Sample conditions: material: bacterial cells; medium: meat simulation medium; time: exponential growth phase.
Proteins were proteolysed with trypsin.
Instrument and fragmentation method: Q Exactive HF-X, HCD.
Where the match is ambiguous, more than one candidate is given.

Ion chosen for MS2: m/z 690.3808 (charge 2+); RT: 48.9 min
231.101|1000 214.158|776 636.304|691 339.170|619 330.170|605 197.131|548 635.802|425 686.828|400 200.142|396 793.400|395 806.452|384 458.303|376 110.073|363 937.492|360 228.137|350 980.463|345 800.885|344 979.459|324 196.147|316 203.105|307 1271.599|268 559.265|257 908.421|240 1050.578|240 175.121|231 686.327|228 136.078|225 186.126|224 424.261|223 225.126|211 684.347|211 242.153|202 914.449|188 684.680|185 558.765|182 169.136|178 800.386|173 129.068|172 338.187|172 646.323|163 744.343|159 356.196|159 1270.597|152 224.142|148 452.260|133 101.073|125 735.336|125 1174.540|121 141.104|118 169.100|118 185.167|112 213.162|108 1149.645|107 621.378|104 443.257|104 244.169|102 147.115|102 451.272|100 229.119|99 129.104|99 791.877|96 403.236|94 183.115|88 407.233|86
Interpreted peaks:
147.12	y1+ +K
458.30	y4+ +PTL
806.45	y7+ +GQY
937.49	y8+ +M
1050.58	y9+ +L
1149.65	y10+ +V
231.10	b2+ +TE
330.17	b3+ +V
443.26	b4+ +L
129.10	y1-H2O+
203.11	a2+
101.07	imm. Q
136.08	imm. Y
Candidate sequences:
  TEVLMGQYPTLK	0.90
Monoisotopic mass: 1378.7166 Da; Error: +22.0 ppm; Matched intensity: 25%; Bonds covered: 6 of 11; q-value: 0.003; Residues the ladder does not order: T1-E2, G6-Y8, P9-L11